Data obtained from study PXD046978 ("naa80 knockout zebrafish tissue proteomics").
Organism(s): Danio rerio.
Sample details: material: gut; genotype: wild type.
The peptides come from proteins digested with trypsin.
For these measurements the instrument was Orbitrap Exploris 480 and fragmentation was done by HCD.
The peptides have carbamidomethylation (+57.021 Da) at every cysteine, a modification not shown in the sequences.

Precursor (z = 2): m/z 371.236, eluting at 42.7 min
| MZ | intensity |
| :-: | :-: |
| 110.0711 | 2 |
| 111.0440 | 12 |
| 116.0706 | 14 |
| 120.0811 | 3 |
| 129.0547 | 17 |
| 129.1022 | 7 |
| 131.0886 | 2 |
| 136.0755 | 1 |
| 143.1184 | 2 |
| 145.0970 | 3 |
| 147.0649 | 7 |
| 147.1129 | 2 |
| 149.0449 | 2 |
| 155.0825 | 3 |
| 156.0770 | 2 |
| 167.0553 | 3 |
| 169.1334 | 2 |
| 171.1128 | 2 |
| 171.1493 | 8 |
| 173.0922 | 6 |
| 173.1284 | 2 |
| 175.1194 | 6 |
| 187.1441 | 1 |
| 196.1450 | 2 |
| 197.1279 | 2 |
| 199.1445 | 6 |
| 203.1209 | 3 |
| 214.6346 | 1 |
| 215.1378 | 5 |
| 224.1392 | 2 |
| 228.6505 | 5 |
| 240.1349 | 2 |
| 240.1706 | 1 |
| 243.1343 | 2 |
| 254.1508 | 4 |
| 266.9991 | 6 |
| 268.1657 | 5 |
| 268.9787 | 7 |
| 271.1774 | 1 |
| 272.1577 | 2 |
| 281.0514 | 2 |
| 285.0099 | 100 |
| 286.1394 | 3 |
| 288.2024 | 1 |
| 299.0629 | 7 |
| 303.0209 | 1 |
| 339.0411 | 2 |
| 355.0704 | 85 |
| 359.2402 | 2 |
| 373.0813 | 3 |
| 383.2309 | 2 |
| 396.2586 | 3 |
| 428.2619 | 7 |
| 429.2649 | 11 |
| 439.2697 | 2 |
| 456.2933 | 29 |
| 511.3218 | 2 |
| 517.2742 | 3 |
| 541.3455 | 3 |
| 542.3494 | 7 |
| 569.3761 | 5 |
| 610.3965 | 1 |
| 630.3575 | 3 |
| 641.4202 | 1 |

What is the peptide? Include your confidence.
ATIPALR
How sure: 98%

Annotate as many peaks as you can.
- y1, 175.12
- y2, 288.20
- y3, 359.24
- y4, 456.29
- y4(2+), 228.65
- y5, 569.38
- b2, 173.09
- b4, 383.23
- y2-NH3, 271.18
- y4-NH3, 439.27
- b2-H2O, 155.08
- b3-H2O, 268.17
- a2, 145.10

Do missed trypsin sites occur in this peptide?
Zero.

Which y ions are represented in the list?
y1, y2, y3, y4 and y5.